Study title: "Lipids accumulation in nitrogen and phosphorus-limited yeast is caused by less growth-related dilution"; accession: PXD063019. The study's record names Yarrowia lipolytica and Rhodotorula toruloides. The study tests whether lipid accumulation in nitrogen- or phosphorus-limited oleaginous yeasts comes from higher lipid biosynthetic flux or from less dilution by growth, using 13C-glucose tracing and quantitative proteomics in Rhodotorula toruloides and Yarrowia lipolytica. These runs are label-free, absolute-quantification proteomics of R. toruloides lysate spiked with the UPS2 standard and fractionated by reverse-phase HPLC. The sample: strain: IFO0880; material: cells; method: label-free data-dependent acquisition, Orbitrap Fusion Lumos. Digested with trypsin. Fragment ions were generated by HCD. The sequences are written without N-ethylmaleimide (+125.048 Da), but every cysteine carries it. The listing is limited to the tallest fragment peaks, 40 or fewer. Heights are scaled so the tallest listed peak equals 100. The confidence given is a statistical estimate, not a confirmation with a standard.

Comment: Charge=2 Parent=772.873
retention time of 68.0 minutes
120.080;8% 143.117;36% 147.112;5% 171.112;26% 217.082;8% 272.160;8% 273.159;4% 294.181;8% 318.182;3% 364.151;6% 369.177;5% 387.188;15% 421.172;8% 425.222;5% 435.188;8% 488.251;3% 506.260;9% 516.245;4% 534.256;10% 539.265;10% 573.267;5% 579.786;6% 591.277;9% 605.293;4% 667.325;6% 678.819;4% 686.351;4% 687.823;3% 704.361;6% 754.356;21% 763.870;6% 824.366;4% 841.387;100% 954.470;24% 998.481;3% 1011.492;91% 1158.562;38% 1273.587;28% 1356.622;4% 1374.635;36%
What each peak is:
| m/z | ion |
|---|---|
| 147.112 | y1 |
| 294.181 | y2 |
| 425.222 | y3 |
| 539.265 | y4 |
| 667.325 | y5 |
| 754.356 | y6 |
| 841.387 | y7 |
| 954.470 | y8 |
| 1011.492 | y9 |
| 1158.562 | y10 |
| 579.786 | y10++ |
| 1273.587 | y11 |
| 1374.635 | y12 |
| 687.823 | y12++ |
| 171.112 | b2 |
| 272.160 | b3 |
| 387.188 | b4 |
| 534.256 | b5 |
| 591.277 | b6 |
| 704.361 | b7 |
| 824.366 | y7-NH3 |
| 1356.622 | y12-H2O |
| 678.819 | y12-H2O++ |
| 369.177 | b4-H2O |
| 516.245 | b5-H2O |
| 573.267 | b6-H2O |
| 686.351 | b7-H2O |
| 143.117 | a2 |
| 506.260 | a5 |
| 763.870 | precursor-H2O++ |
| 217.082 | TD internal |
| 318.182 | FGI internal |
| 364.151 | TDF internal |
| 421.172 | TDFG internal |
| 120.080 | imm(F) |
What it could be:
1) AVTDFGISSQNMFK [confident]
Matched intensity: 96%
Bond coverage: 12 of 13
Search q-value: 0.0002
Order not fixed by the main ion series: A1-V2